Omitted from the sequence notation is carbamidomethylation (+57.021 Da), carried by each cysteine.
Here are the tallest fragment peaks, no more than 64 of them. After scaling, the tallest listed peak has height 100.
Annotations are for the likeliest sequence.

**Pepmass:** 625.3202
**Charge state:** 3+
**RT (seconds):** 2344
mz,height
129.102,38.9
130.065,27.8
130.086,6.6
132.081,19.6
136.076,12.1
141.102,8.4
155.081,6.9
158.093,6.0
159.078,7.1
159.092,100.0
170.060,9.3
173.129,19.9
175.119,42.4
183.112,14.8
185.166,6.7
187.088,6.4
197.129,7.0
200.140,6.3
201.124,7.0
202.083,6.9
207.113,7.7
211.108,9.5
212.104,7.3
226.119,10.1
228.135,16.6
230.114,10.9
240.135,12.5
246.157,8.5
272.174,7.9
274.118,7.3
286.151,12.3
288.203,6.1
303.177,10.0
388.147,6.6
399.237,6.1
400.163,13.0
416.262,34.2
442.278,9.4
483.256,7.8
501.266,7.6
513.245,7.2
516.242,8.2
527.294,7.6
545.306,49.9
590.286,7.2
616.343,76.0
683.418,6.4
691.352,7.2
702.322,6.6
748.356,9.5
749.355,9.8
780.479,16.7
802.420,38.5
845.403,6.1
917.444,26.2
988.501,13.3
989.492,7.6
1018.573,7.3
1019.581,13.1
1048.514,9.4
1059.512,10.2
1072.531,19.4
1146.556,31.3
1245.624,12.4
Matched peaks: {"y1-NH3": 158.09, "int(SA)": 159.08, "Imm-W": 159.09, "y1": 175.12, "a2": 200.14, "int(NS)": 202.08, "b2-NH3": 211.11, "int(SAA-H2O)": 212.10, "b2": 228.14, "int(SAA)": 230.11, "y2-NH3": 286.15, "y2": 303.18, "int(NSGE)": 388.15, "y3-NH3": 399.24, "y3": 416.26, "y4-H2O": 527.29, "y4": 545.31, "y5": 616.34, "y6": 802.42, "y7": 917.44, "y9": 1059.51, "b11": 1072.53, "y10": 1146.56, "y11": 1245.62}
Putative peptide: INSGEKVSAADWAELQR (confidence 99%)
Modifications: none | Calculated monoisotopic mass: 1872.9330 Da | Error: +3.1 ppm | Cleavages seen: 11 of 16 | Precursor neutral mass: 1872.939 Da | Stretches of unproven order: I1-N2, S3-K6

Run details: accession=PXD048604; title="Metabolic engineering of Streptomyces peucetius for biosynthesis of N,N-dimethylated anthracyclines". The analysed material came from Streptomyces peucetius subsp. caesius. The digesting enzyme was trypsin. Fragmentation: HCD; instrument: Q Exactive HF.